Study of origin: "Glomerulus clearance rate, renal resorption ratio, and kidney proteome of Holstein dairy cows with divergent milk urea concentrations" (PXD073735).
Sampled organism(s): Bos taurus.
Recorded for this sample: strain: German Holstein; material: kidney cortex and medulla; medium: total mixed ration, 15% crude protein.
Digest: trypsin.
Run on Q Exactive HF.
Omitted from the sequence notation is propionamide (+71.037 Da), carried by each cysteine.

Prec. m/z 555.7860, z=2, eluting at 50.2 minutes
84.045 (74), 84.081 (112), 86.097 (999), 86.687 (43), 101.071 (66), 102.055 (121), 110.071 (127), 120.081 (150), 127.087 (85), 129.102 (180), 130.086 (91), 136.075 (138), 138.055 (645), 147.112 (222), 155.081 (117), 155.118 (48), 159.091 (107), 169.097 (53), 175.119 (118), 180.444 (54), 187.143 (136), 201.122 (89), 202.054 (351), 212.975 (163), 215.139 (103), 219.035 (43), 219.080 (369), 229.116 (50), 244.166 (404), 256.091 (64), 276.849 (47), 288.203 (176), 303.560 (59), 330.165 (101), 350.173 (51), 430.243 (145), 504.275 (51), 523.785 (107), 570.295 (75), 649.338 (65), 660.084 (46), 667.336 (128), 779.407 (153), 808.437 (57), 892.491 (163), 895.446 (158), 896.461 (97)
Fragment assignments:
84.081	immonium K-NH3
86.097	immonium L/I
129.102	y1-H2O
130.086	y1-NH3
136.075	immonium Y
147.112	y1
155.081	b2-CH4SO
159.091	immonium W
219.080	b2
244.166	y2
350.173	internal SYV
430.243	y3
523.785	prec-CH4SO²⁺
779.407	y6
892.491	y7
Possible peptides:
* AM(ox)LSYVWPK (99%)
Mods: oxidation on M2 | Molecular formula: C53H79N11O13S | Calculated monoisotopic mass: 1109.5580 Da | Precursor error: -0.5 ppm | Intensity explained: 48% | Cleavages seen: 5 of 8 | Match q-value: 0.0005 | Order not fixed by the main ion series: A1-M2, S4-V6